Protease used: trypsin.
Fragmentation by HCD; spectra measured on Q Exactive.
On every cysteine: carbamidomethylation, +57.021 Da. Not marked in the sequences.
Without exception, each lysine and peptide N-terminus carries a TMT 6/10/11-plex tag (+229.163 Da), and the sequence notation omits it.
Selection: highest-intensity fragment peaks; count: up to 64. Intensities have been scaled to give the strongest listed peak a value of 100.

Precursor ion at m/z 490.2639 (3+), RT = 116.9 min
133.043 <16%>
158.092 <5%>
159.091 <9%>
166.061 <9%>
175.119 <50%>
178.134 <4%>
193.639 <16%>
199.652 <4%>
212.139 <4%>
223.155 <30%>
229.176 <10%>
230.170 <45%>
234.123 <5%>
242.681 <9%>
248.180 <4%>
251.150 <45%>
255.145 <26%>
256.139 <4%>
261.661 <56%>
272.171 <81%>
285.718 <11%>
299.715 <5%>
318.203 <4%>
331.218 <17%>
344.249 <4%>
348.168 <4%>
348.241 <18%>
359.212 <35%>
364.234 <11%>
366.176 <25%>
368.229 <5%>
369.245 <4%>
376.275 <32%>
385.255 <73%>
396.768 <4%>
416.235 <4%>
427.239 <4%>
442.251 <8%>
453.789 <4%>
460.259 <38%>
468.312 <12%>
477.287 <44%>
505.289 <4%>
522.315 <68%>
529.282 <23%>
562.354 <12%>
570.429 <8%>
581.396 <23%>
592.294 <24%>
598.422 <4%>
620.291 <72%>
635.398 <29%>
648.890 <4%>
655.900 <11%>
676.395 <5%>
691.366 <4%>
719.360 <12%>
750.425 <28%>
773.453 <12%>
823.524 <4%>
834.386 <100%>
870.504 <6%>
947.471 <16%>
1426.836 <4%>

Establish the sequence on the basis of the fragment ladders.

A neutral mass of 1467.770 Da follows from the precursor at m/z 490.2639 with charge 3+.

y ladder from the C-terminus, baseline water + proton = 19.018:
y1 175.119: +156.101 = R
y2 272.171: +97.052 = P
y3 385.255: +113.084 = L/I
y4 522.315: +137.060 = H
y5 635.398: +113.083 = L/I
y6 750.425: +115.027 = D
Subtracting the last y ion from MH+: 718.35 = residues left unassigned

The b series is read from the N-terminus and starts from a proton (1.007):
b1 359.212: +358.205 = E with the terminal +229.16
b2 460.259: +101.047 = T
b3 620.291: +160.032 = C(+57.02)
b4 719.360: +99.069 = V
b5 834.386: +115.026 = D
b6 947.471: +113.085 = L/I

Assigned peptide ETCVDLHLPR, theoretical mass 1467.771 Da. The masses do not tell L from I, so that choice is not read from the ladders.

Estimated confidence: firm
Ion assignments:
175.119	y1
272.171	y2
385.255	y3
522.315	y4
261.661	y4²⁺
635.398	y5
318.203	y5²⁺
750.425	y6
359.212	b1
460.259	b2
620.291	b3
719.360	b4
834.386	b5
947.471	b6
158.092	y1-NH3
255.145	y2-NH3
368.229	y3-NH3
505.289	y4-NH3
442.251	b2-H2O
331.218	a1
592.294	a3
691.366	a4
223.155	int LH-CO
251.150	int LH
364.234	int LHL
366.176	int DLH
133.043	immonium C(cam)
230.170	cleaved tag